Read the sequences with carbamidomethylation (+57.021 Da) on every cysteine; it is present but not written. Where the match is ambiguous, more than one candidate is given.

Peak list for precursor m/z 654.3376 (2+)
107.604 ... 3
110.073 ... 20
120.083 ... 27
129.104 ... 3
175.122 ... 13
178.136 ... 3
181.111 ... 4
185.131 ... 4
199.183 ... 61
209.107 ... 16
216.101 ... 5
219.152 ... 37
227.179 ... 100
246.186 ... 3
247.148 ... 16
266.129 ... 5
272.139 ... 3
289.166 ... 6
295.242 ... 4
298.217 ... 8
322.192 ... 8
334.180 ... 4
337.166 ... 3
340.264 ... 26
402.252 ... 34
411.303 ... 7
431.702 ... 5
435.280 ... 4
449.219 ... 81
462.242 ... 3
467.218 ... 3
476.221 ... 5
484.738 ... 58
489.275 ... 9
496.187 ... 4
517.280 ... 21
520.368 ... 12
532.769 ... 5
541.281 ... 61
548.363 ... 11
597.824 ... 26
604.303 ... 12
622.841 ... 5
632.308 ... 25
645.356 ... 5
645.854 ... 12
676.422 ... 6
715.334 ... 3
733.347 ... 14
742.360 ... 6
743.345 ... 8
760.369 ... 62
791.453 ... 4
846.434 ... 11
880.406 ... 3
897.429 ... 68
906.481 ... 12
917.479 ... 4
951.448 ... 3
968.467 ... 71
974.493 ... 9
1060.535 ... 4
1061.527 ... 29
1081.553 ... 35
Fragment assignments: y2 +VK = 246.186, y5 +GGE = 489.275, y6 +N(+0.98) = 604.303, y7 +E = 733.347, y8 +I = 846.434, y9 +A = 917.479, y10 +G = 974.493, y11 +S = 1061.527, b2 +VF = 247.148, b3 +S = 334.180, b5 +GA = 462.242, y1-H2O = 129.104, y7-H2O = 715.334, a2 = 219.152, Imm-F = 120.083
Putative peptide: VFSGAIEN(+0.98)GGEVK 95%
Molecular formula: C57H90N14O21
Monoisotopic mass: 1306.6405 Da
Backbone bonds with an ion: 8 of 12
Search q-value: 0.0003
Protein match: Aspartate--tRNA ligase (aspS, A0AAW8RAH5)
Location: 312-324
Organism: Carnobacterium divergens
Measured neutral mass: 1306.661 Da

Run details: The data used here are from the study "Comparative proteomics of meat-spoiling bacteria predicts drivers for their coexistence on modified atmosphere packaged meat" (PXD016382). Experimental condition: material: bacterial cells; medium: meat simulation medium; time: exponential growth phase. Protease for the digest: trypsin. Acquisition details: instrument Q Exactive HF-X, fragmentation HCD.